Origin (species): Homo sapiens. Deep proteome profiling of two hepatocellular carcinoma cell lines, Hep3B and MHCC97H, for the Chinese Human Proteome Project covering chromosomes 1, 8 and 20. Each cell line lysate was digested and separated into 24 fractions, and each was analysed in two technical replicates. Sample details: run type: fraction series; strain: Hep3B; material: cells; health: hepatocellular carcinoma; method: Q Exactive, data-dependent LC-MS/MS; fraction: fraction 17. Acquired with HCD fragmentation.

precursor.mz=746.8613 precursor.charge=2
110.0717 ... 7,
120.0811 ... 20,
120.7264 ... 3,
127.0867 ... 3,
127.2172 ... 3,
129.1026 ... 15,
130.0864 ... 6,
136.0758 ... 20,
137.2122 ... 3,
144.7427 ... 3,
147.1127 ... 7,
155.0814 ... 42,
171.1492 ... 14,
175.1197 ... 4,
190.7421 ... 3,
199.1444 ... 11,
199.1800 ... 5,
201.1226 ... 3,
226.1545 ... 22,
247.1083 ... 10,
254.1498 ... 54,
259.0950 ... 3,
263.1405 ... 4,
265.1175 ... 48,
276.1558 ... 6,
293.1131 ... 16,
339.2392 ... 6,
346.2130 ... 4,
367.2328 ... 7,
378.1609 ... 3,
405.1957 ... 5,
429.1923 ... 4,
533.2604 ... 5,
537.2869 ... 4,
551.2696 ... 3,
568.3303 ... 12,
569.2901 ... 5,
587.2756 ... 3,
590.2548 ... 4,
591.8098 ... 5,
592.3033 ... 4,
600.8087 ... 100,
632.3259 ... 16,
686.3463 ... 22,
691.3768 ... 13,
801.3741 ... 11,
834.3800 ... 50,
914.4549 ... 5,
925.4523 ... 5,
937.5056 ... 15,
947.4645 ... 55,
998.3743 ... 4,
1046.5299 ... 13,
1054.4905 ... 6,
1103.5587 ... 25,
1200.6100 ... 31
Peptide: EYPGVLSDVQEEK (confidence 0.99)
Modifications: none | Precursor error: -0.8 ppm | Share of listed intensity explained: 69% | Cleavages seen: 10 of 12 | Precursor neutral mass: 1491.708 Da | Order taken from the database: E1-Y2, S7-D8
Ions assigned: {"PG-CO internal": 127.09, "y1-H2O": 129.10, "y1-NH3": 130.09, "imm Y": 136.08, "y1": 147.11, "PG internal": 155.08, "LS internal": 201.12, "PGV internal": 254.15, "a2": 265.12, "y2": 276.16, "b2": 293.11, "PGVL internal": 367.23, "y3": 405.20, "y4": 533.26, "PGVLSD internal": 569.29, "y11-H2O++": 591.81, "y11-NH3++": 592.30, "y11++": 600.81, "y5": 632.33, "y7": 834.38, "y8": 947.46, "y9": 1046.53, "y10": 1103.56, "y11": 1200.61}